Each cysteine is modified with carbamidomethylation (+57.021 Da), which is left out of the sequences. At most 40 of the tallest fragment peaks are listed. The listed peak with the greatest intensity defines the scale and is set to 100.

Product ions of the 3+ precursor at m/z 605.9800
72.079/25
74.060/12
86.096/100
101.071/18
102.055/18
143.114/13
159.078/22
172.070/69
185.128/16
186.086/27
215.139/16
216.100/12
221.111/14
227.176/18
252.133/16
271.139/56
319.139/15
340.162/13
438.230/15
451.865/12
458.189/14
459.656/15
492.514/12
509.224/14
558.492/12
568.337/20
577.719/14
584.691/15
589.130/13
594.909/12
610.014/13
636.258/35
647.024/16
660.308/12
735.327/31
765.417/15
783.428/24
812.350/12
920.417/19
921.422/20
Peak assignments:
86.096: immonium L/I
172.070: b2
271.139: b3
636.258: y5
735.327: y6
186.086: internal-GQ
72.079: immonium V
783.428: b9
568.337: b6
921.422: y8 13C
920.417: y8
227.176: internal-IL
102.055: y1-H2O
101.071: immonium Q
185.128: internal-LA
765.417: b9-H2O
221.111: y2
340.162: y3-H2O
74.060: immonium T
660.308: y13²⁺
Candidate: NGVILATGGLGQVYDHTT
Confidence in the match: 0.99
Mods: none; Theoretical neutral mass: 1814.9163 Da; Error: +1.0 ppm; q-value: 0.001; Protein: succinate dehydrogenase (sdhA, I3R8D5); Protein positions: 189-206; Order not fixed by the main ion series: N1-G2, T7-G9, G11-Q12, Y14-H16

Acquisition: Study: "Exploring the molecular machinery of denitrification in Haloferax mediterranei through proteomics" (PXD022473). Source organism: Haloferax mediterranei ATCC 33500. Conditions of this sample: strain: R-4 (ATCC 33500); material: membrane fraction (detergent micelles); genotype: wild type; treatment: anaerobic with 50 mM nitrate (denitrifying); time: 6 days anaerobic incubation; medium: 20% salt water with 0.5% yeast extract; extract: Triton X-100 solubilised membrane proteins; method: reversed-phase peptide LC, positive ESI QTOF, Auto MS/MS. The proteins had been digested by trypsin. Precursors were fragmented using CID.